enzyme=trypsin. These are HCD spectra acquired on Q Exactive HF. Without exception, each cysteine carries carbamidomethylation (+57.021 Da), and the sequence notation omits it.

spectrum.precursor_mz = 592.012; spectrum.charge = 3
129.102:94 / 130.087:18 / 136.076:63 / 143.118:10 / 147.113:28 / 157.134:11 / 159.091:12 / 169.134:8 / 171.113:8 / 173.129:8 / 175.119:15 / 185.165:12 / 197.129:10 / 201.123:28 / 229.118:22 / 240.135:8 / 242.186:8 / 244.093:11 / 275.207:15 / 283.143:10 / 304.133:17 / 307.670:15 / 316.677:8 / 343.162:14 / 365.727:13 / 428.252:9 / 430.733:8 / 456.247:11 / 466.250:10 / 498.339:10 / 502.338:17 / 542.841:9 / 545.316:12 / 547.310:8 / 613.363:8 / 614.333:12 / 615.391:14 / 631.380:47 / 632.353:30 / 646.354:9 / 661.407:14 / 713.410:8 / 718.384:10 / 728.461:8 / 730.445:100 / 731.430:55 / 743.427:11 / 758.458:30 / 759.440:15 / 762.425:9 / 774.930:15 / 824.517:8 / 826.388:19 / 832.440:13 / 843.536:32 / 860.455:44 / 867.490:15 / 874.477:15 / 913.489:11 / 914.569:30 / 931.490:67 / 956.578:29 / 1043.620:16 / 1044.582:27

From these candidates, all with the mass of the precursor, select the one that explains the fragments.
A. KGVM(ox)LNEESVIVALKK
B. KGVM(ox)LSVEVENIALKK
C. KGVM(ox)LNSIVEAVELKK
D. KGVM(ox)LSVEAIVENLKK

KGVM(ox)LSVEAIVENLKK, option D. b and y ions with a match: 3 for A, 9 for B, 3 for C and 17 for D.

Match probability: 0.99
Assignments: 730.445 y6, 129.102 y1-H2O, 931.490 b9, 631.380 y5, 860.455 b8, 843.536 y7, 632.353 b6, 914.569 y8, 147.113 y1, 201.123 int. LS, 1044.582 b10, 229.118 int. VE, 130.087 y1-NH3, 502.338 y4, 304.133 int. GVM(ox), 1043.620 y9, 307.670 b6-H2O 2+, 275.207 y2, 343.162 int. VEN, 365.727 y6 2+, 614.333 b6-H2O, 545.316 b5, 456.247 int. IVEN, 913.489 b9-H2O, 244.093 int. EN, 466.250 b9 2+, 173.129 int. LS-CO, 430.733 b8 2+, 316.677 b6 2+, 613.363 y5-H2O, 242.186 int. LK, 713.410 b7-H2O